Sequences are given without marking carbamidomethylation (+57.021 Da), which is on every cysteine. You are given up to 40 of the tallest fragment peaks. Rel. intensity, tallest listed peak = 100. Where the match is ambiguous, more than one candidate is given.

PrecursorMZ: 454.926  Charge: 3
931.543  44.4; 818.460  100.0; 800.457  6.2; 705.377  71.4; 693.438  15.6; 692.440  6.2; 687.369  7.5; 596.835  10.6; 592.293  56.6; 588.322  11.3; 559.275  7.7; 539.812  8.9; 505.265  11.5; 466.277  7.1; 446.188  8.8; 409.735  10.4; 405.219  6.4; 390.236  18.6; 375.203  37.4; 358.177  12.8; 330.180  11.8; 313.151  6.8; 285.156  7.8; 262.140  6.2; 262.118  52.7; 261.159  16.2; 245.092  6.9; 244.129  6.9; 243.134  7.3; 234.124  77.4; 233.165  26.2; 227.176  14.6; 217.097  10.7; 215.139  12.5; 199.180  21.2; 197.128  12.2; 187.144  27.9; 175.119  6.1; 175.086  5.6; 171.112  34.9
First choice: GLNFILLSDKDK
Assignment confidence: firm, 99%
PTMs: none
Elemental formula: C62H103N15O19
Monoisotopic mass: 1361.7555 Da
Explained intensity: 81%
Cleavages seen: 9 of 11
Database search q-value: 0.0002
Taxon: Aquifex aeolicus
Observed mass: 1361.756 Da
Order not fixed by the main ion series: G1-L2, D11-K12
Peak labels: 171.112: b2, 199.180: internal-IL-CO, 227.176: internal-IL, 233.165: internal-FI-CO, 234.124: internal-NF-CO, 244.129: y2-H2O, 261.159: internal-FI, 262.118: internal-NF, 262.140: y2, 285.156: b3, 375.203: internal-LNF, 390.236: y3, 409.735: y7^2+, 446.188: internal-SDKD, 466.277: y8^2+, 505.265: y4, 539.812: y9^2+, 588.322: y10-NH3^2+, 592.293: y5, 596.835: y10^2+, 687.369: y6-H2O, 705.377: y6, 800.457: y7-H2O, 818.460: y7, 931.543: y8

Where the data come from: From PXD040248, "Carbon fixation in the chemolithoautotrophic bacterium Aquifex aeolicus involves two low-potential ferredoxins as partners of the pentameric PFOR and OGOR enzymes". Sample source (organism): Aquifex aeolicus. Experimental condition: strain: VF5; material: cells; medium: SME mineral medium with thiosulfate under H2/CO2; time: late exponential phase; extract: total protein extract (5% SDS), S-Trap digestion. Peptides were generated by digestion with trypsin. The mass spectrometer used was Q Exactive, with HCD as the fragmentation method.